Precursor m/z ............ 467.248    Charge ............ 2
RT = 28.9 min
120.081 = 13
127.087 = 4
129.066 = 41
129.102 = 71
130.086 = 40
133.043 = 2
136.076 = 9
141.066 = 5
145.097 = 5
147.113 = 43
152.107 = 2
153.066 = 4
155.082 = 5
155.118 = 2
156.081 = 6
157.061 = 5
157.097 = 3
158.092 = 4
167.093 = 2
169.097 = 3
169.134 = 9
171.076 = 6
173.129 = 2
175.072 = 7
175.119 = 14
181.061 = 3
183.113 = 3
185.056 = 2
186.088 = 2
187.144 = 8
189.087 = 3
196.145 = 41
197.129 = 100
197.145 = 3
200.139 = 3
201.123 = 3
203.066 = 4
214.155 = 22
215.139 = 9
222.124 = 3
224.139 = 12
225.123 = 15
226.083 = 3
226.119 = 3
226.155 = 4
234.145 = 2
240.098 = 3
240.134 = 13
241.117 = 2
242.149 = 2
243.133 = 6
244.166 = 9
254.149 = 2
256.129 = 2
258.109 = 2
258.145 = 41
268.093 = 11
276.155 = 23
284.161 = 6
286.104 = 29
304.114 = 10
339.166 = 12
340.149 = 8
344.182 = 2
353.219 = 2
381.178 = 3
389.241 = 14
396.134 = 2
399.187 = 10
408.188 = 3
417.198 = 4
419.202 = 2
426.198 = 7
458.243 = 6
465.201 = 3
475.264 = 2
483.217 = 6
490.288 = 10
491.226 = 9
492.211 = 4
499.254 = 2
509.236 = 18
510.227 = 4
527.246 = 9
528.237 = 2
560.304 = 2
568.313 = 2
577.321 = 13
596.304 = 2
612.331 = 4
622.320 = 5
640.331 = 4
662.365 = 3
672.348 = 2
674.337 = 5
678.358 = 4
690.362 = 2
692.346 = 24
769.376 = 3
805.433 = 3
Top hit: QIDSTLEK
Probability: 0.99
PTMs: none
Elemental formula: C39H68N10O16
Monoisotopic mass: 932.4815 Da
Cleavages seen: 7 of 7
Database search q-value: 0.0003
Precursor neutral mass: 932.481 Da
Residues whose order the peaks leave open: none
Annotation:
ion	m/z
y1	147.113
y2	276.155
y3	389.241
y4	490.288
y5	577.321
y6	692.346
y7	805.433
b2	242.149
y1-18	129.102
y1-17	130.086
y2-18	258.145
y6-18	674.337
b2-18	224.139
b2-17	225.123
b3-18	339.166
b3-17	340.149
b4-18	426.198
b5-18	527.246
b5-17	528.237
b6-18	640.331
b7-18	769.376
a2	214.155
p-18^2	458.243
DST-18 internal	286.104
DST internal	304.114
TLE internal	344.182
IDST internal	417.198

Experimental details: The sample was taken from Treponema denticola ATCC 35405. The sample: strain: ATCC 35405. For digestion, trypsin was used. The instrument in this experiment was Q Exactive; ions were fragmented by HCD.